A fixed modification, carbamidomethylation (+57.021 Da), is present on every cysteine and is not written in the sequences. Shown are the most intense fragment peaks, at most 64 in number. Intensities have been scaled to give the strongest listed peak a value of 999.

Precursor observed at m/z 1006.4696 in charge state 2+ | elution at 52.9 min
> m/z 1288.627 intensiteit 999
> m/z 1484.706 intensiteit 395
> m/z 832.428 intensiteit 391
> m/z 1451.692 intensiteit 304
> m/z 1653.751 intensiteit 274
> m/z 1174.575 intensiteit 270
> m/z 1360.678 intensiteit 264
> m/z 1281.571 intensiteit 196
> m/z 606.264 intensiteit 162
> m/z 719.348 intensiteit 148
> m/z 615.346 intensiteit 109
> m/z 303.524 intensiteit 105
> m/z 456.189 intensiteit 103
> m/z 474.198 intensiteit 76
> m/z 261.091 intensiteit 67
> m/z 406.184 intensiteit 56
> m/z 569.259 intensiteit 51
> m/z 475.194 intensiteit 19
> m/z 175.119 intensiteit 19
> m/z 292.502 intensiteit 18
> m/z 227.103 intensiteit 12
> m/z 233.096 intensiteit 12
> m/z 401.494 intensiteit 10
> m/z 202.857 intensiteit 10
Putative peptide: MEVSNYNNDILLAEACR
Confidence: 90%
Elemental formula: C83H134N24O30S2 | Precursor error: +5.3 ppm | Matched intensity: 60% | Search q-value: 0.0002 | From protein: Golgi apparatus protein 1 (CHLRE_12g512000v5, A0A2K3D2H8) | Protein positions: 738-754
Fragment assignments:
> m/z 1288.627 intensiteit 999 "y11"
> m/z 1484.706 intensiteit 395 "unknown"
> m/z 832.428 intensiteit 391 "y7"
> m/z 1451.692 intensiteit 304 "y12"
> m/z 1653.751 intensiteit 274 "unknown"
> m/z 1174.575 intensiteit 270 "y10"
> m/z 1360.678 intensiteit 264 "unknown"
> m/z 1281.571 intensiteit 196 "unknown"
> m/z 606.264 intensiteit 162 "y5"
> m/z 719.348 intensiteit 148 "y6"
> m/z 615.346 intensiteit 109 "unknown"
> m/z 303.524 intensiteit 105 "unknown"
> m/z 456.189 intensiteit 103 "unknown"
> m/z 474.198 intensiteit 76 "unknown"
> m/z 261.091 intensiteit 67 "b2"
> m/z 406.184 intensiteit 56 "y3"
> m/z 569.259 intensiteit 51 "unknown"
> m/z 475.194 intensiteit 19 "unknown"
> m/z 175.119 intensiteit 19 "y1"
> m/z 292.502 intensiteit 18 "unknown"
> m/z 227.103 intensiteit 12 "unknown"
> m/z 233.096 intensiteit 12 "a2"
> m/z 401.494 intensiteit 10 "unknown"
> m/z 202.857 intensiteit 10 "unknown"

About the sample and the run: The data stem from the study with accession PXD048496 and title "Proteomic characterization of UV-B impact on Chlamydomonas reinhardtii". The sample was prepared from Chlamydomonas reinhardtii. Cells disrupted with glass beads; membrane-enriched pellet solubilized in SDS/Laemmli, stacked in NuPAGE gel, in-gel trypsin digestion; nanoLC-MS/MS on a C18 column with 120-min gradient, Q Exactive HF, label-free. Conditions of this sample: material: cells, membrane-enriched pellet; treatment: control (UV-B blocked); time: 16 h; medium: High Salt Medium. Protease for the digest: trypsin. Measured on Q Exactive HF.